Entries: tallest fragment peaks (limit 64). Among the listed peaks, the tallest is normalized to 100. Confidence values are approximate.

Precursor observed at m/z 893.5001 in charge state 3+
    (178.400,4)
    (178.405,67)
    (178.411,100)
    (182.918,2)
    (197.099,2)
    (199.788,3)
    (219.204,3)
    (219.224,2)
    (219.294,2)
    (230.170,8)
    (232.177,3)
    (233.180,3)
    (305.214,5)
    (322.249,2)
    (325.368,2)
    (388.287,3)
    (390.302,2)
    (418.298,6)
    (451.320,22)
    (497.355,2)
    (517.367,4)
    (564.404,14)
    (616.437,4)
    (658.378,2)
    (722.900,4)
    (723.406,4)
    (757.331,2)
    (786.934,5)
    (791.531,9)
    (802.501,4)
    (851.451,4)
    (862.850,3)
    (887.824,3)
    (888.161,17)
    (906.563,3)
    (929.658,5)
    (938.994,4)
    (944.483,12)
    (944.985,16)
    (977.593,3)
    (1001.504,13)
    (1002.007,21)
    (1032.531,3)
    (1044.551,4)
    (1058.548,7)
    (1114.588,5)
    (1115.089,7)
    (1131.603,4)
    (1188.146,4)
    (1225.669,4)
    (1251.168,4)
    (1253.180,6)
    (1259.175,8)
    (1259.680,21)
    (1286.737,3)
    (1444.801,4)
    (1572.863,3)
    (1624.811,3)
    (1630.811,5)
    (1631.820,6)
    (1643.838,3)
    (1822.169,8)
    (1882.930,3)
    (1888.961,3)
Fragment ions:
y1 +K(tmtpro) 451.320
y2 +L 564.404
y4 +NI 791.531
y5 +D 906.563
y6 +A 977.593
y13^2 938.994
b1 +(tmtpro)-L 418.298
b2 +V 517.367
b3 +V 616.437
b5 +AD 802.501
b9^2 658.378
b10 +E 1444.801
b10^2 722.900
b11 +Q 1572.863
b11^2 786.934
b12^2 +E 851.451
b14^2 +AD 944.483
b15^2 +N 1001.504
b17^2 +IL 1114.588
a1 390.302
prec-17^3 887.824
cleaved tag 305.214
b10^2 13C 723.406
b14^2 13C 944.985
b15^2 13C 1002.007
b17^2 13C 1115.089
Best candidate: (tmtpro)-LVVADREEVEQEADNILK(tmtpro)
P(correct): 0.99
Could also be: nothing close
Modified residues: a TMTpro tag on the N-terminus and a TMTpro tag on K18 | Elemental formula: C104[13C]14H198N26[15N]4O39 | Monoisotopic mass: 2677.4784 Da | Share of listed intensity explained: 35% | Backbone bonds with an ion: 13 of 17 | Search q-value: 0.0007 | Taxon: Homo sapiens | Neutral mass: 2677.478 Da

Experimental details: Organism: Homo sapiens. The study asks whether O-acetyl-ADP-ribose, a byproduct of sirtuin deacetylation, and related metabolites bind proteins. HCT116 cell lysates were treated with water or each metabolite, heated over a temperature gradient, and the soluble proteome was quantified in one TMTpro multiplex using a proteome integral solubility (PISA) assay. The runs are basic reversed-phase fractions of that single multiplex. Sample details: strain: HCT116; material: cell lysate; extract: soluble fraction after 48-58 °C heat gradient; multiplexed treatments: water control, O-acetyl-ADP-ribose, ADP-ribose, nicotinamide, NAD, AMP (1 mM each). The digestion used trypsin. Instrument: Orbitrap Fusion Lumos; fragmentation: HCD.